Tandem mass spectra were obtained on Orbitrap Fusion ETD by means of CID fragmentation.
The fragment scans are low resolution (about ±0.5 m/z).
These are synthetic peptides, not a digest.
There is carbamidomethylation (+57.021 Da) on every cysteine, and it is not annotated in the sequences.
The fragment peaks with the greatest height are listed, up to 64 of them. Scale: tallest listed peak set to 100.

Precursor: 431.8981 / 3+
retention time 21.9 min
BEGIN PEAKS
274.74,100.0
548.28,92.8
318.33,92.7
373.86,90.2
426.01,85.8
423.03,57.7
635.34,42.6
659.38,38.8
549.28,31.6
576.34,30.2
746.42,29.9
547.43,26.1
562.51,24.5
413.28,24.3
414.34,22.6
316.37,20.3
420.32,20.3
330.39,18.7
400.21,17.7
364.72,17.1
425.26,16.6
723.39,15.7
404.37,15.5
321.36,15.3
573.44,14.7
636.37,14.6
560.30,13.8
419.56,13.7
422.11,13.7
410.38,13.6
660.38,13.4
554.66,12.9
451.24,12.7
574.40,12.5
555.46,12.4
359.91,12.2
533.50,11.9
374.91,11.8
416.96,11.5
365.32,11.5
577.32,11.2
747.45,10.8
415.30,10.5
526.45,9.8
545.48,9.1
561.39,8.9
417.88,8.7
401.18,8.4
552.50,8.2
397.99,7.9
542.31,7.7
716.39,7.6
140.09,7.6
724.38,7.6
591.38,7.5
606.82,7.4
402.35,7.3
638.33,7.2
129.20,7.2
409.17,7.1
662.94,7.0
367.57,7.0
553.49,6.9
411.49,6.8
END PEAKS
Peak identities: {"y3 +FER": 451.24, "y4 +P": 548.28, "y4 2+": 274.74, "y5 +S": 635.34, "y5 2+": 318.33, "y6 2+ +V": 367.57, "y10 2+": 562.51, "b7": 659.38, "b7 2+": 330.39, "b8 +S": 746.42, "b8 2+": 373.86, "y6-H2O": 716.39, "b6-H2O": 542.31, "b7-H2O 2+": 321.36, "b6 or b11 2+": 560.30, "precursor-H2O 3+": 426.01, "y4 M+1": 549.28, "y5 M+1": 636.37, "b7 M+1": 660.38, "b8 M+1": 747.45}
Hits:
#1 AVKSSSVSPFER: 0.99
PTMs: none | Formula: C56H92N16O19 | Calculated monoisotopic mass: 1292.6725 Da | Observed mass: 1292.672 Da | Cleavage: one end was not made by the enzyme